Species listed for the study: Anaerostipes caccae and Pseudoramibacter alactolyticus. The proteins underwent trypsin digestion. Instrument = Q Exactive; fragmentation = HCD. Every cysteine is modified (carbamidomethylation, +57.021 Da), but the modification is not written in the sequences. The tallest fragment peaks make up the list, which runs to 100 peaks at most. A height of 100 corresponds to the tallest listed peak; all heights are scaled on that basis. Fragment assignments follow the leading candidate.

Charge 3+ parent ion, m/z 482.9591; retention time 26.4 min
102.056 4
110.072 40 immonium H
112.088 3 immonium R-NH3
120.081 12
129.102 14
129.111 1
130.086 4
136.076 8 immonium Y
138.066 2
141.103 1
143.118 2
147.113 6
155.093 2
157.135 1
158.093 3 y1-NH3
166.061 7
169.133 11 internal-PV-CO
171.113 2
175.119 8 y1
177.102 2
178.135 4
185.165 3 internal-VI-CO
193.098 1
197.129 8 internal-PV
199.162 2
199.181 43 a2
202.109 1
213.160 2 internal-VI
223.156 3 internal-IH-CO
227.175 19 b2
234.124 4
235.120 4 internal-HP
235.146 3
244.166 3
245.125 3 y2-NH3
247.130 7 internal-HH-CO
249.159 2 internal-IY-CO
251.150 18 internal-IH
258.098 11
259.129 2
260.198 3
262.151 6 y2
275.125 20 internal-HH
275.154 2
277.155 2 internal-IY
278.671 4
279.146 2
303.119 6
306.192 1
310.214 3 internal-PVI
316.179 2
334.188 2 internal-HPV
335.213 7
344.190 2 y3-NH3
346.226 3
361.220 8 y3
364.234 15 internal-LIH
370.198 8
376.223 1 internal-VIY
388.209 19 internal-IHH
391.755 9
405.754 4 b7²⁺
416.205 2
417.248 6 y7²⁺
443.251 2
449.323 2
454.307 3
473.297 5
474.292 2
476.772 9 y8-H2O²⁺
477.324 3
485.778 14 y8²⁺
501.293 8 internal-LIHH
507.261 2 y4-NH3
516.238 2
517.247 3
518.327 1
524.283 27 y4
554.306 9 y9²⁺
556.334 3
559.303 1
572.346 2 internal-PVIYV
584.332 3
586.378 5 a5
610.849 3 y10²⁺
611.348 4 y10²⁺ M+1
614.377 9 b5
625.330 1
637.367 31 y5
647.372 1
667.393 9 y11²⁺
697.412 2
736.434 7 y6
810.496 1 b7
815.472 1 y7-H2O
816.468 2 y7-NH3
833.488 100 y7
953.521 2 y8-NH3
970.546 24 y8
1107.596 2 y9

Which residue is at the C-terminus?
It is arginine (R).

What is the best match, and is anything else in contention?
ILIHHPVIYVSR (prob. 99%)

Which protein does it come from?
Uncharacterized protein (HMP0721_1535, E6MHQ0, Pseudoramibacter alactolyticus), residues 365 to 376.

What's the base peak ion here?
The m/z 833.488 peak is y7, meaning the last 7 residues (PVIYVSR), charge 1+.